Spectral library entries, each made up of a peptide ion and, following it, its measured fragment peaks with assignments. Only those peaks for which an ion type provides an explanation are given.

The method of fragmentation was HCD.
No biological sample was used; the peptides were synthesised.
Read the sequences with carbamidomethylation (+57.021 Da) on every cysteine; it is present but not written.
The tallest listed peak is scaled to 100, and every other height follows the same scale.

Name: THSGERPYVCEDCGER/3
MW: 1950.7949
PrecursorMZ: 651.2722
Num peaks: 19
110.071 3 imm. H
133.042 1 imm. C(cam)
175.119 3 y1
211.118 3 a2
239.114 24 b2
261.124 2 internal PY
308.136 2 b3-18
326.145 3 b3
521.214 5 y4
617.591 19 y15^3+
636.239 1 y5
645.269 30 precursor-18^3+
765.279 1 y6
813.835 20 y13^2+
848.347 8 y14-18^2+
857.351 100 y14^2+
911.395 1 b8-17
925.315 3 y7
1284.484 3 y10
Probability correct: 0.99

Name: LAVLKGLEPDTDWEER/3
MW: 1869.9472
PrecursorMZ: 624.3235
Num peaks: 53
143.118 5 internal AV-28
157.134 59 a2
159.092 10 imm. W
171.113 5 internal AV
175.119 11 y1
185.093 5 internal PD-28
185.128 71 b2
185.165 7 internal VL-28
213.087 24 internal PD
213.160 3 internal VL
217.082 6 internal DT
242.186 14 internal LK
284.197 32 b3
301.633 4 y4-17^2+
304.161 24 y2
310.146 4 y4^2+
314.135 7 internal PDT
369.286 5 a4
397.282 8 b4
398.279 5 internal VLKG
412.292 5 internal AVLK
418.184 5 y6^2+
428.250 19 internal KGLE
429.162 12 internal PDTD
433.204 25 y3
515.218 34 y8-18^2+
524.223 100 y8^2+
525.377 4 b5
582.397 8 b6
619.283 67 y4
695.482 14 b7
728.837 8 y12-18^2+
734.311 44 y5
737.845 41 y12^2+
785.384 7 y13-18^2+
794.387 29 y13^2+
824.525 58 b8
834.917 15 y14-18^2+
835.358 56 y6
843.921 60 y14^2+
870.434 11 y15-18^2+
879.439 33 y15^2+
932.379 6 y7-18
950.386 33 y7
1029.424 11 y8-18
1036.607 7 b10
1047.438 76 y8
1158.476 4 y9-18
1176.483 11 y9
1252.670 5 b12
1289.555 5 y10
1328.574 4 y11-18
1346.586 23 y11
Probability correct: 0.99

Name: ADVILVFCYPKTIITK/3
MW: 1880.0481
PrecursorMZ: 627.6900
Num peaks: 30
120.081 25 imm. F
129.102 33 y1-18
136.076 17 imm. Y
147.113 13 y1
159.076 7 a2
185.165 19 internal VI-28
187.071 12 b2
187.144 5 internal TI-28
199.180 11 internal IL-28
213.160 16 internal VI
215.139 7 internal TI
227.175 11 internal IL
248.161 14 y2
280.111 22 internal FC-28
286.140 52 b3
308.106 17 internal FC
326.244 8 internal VIL
361.245 5 y3
371.230 12 a4
399.223 17 b4
562.313 13 y9^2+
635.847 57 y10^2+
685.381 69 y11^2+
741.923 100 y12^2+
798.467 46 y13^2+
800.525 22 y7
848.003 8 y14^2+
963.588 11 y8
1123.623 12 y9
1270.696 10 y10
Probability correct: 0.99

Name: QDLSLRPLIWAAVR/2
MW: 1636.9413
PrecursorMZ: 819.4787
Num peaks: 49
158.092 3 y1-17
159.092 4 imm. W
175.119 24 y1
201.123 3 internal LS
226.083 2 b2-18
244.093 7 b2
257.161 5 y2-17
274.186 2 y2
328.200 5 y3-17
357.175 4 b3
416.260 2 y4
426.197 3 b4-18
427.186 2 b4-17
444.208 2 b4
541.340 2 y9^2+
585.315 2 y5-17
602.343 5 y5
611.853 4 b10^2+
638.865 2 b11-17^2+
641.394 3 y11^2+
647.370 5 b11^2+
673.881 2 b12-18^2+
682.894 2 b12^2+
688.928 2 y12-18^2+
689.426 3 y12-17^2+
696.375 2 b6-17
697.936 100 y12^2+
713.396 8 b6
715.421 2 y6
746.939 2 y13-17^2+
747.436 3 y13-17^2+ iso1
810.475 34 precursor-18^2+
810.971 50 precursor-17^2+
923.524 2 b8
925.563 31 y8
1008.621 2 a9
1019.581 3 b9-17
1036.604 5 b9
1064.636 6 y9-17
1177.708 4 y10-17
1222.701 2 b10
1264.752 5 y11-17
1265.747 5 y11-17 iso1
1293.735 2 b11
1294.733 2 b11 iso1
1336.771 2 a12
1364.763 4 b12
1435.848 5 a13
1463.840 6 b13
Probability correct: 0.99

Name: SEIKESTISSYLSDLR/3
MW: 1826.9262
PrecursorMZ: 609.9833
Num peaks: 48
136.076 54 imm. Y
175.071 4 internal SS
175.119 6 y1
189.087 10 a2
201.123 3 internal IS
217.082 18 b2
223.108 9 internal SY-28
249.160 6 internal YL-28
251.103 5 internal SY
277.155 3 internal YL
288.203 66 y2
302.175 4 y5^2+
320.124 6 internal SSY-18
330.167 4 b3
338.136 4 internal SSY
374.703 3 y6-18^2+
383.708 5 y6^2+
388.199 3 b7^2+
403.230 13 y3
435.733 5 b8-18^2+
444.738 4 b8^2+
446.225 4 internal KEST
479.249 6 b9-18^2+
488.253 5 b9^2+
490.262 80 y4
522.766 4 b10-18^2+
523.272 4 b10-18^2+ iso1
559.309 9 a5
585.334 3 y5-18
587.304 7 b5
603.346 100 y5
674.336 5 b6
749.895 3 y13^2+
757.373 25 b7-18
766.409 35 y6
775.383 37 b7
806.437 3 y14^2+
835.431 3 y7-18
853.442 32 y7
870.458 6 b8-18
888.468 14 b8
922.456 5 y8-18
940.474 44 y8
957.488 4 b9-18
975.502 4 b9
1044.518 12 b10-18
1062.533 8 b10
1225.591 4 b11
Probability correct: 0.99